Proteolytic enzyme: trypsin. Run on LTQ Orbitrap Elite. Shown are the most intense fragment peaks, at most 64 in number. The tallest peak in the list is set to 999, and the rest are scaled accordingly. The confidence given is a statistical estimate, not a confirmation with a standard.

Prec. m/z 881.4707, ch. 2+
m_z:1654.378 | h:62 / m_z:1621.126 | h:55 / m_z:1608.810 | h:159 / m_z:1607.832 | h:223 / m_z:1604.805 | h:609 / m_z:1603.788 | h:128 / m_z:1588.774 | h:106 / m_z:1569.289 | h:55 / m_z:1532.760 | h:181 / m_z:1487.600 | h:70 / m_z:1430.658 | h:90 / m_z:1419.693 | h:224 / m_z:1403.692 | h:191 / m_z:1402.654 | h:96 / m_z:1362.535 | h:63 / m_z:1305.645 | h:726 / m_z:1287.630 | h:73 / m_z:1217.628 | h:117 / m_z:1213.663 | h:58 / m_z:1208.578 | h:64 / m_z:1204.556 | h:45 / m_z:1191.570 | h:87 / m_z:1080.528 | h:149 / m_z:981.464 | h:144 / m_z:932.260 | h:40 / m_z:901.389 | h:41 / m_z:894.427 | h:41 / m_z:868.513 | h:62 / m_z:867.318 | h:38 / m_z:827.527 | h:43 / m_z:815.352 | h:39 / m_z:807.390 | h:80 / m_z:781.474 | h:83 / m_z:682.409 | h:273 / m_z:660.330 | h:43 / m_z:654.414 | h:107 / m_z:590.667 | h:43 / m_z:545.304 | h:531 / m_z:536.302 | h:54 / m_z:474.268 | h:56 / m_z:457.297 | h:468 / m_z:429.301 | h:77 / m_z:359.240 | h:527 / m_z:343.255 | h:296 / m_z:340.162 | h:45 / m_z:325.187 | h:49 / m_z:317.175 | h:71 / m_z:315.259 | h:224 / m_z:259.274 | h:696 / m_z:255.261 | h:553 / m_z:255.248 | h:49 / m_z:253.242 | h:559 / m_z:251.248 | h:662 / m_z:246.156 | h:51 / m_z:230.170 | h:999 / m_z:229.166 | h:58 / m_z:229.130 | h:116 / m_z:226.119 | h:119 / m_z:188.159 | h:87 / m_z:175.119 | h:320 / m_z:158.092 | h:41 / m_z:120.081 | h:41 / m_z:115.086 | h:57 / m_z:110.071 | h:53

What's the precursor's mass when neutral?
1760.927 Da, from (m/z − 1.00728) × 2.

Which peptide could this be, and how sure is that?
1. (tmt)-LNPQVSSFDADIAR | confident

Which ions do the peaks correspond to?
120.081 imm. F, 158.092 y1-NH3, 175.119 y1, 226.119 internal PQ, 229.130 y2-NH3, 230.170 cleaved tag, 246.156 y2, 315.259 a1, 325.187 internal PQV, 340.162 internal NPQ, 343.255 b1, 359.240 y3, 429.301 a2, 457.297 b2, 474.268 y4, 545.304 y5, 654.414 a4, 660.330 y6, 682.409 b4, 781.474 b5, 807.390 y7, 868.513 b6, 894.427 y8, 981.464 y9, 1080.528 y10, 1191.570 y11-NH3, 1208.578 y11, 1217.628 b9, 1287.630 y12-H2O, 1305.645 y12, 1402.654 y13-NH3, 1403.692 b11, 1419.693 y13

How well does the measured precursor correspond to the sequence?
The expected m/z is 881.4703, making the error +0.5 ppm.